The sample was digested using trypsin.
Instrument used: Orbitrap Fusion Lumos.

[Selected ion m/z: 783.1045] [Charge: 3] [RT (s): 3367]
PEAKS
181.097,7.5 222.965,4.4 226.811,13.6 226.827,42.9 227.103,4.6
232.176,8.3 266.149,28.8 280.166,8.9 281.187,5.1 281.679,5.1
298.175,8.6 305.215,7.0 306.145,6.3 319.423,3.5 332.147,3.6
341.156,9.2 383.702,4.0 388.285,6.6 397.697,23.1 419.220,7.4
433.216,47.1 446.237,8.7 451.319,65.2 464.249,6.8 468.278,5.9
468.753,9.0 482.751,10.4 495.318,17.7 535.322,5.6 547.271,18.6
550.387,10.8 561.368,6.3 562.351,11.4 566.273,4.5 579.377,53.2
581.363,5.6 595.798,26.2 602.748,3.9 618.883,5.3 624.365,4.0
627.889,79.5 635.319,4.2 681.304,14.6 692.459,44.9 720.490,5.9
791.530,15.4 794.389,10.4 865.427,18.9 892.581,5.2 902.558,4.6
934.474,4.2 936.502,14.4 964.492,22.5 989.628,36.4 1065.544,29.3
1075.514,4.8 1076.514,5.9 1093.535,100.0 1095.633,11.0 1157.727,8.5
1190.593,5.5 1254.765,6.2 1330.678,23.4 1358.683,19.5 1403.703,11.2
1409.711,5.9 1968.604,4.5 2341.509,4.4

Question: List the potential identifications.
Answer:
  TGNRHDLAVEPPAPTVLQK[+304.2071] | 99%

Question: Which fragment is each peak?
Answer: {"int EP": 227.103, "int PPA": 266.149, "int PTV-18": 280.166, "y2-17^2": 281.679, "int PTV": 298.175, "tag ion": 305.215, "b6-18^2": 332.147, "b6^2": 341.156, "b7^2": 397.697, "b8^2": 433.216, "y1": 451.319, "int PPAPT": 464.249, "b9^2": 482.751, "y6^2": 495.318, "b10^2": 547.271, "y2-18": 561.368, "y2-17": 562.351, "b5": 566.273, "y2": 579.377, "b11^2": 595.798, "y9-18^2": 618.883, "y9^2": 627.889, "b12-18^2": 635.319, "b6": 681.304, "y3": 692.459, "y4": 791.530, "b7": 794.389, "b8": 865.427, "y5": 892.581, "a9": 936.502, "b9": 964.492, "y6": 989.628, "a10": 1065.544, "b10-17": 1076.514, "b10": 1093.535, "y8": 1157.727, "b11": 1190.593, "y9": 1254.765, "a13": 1330.678, "b13": 1358.683}

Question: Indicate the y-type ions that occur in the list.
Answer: y1, y2, y3, y4, y5, y6, y8 and y9.

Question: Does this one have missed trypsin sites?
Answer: 1 left uncut: after R4.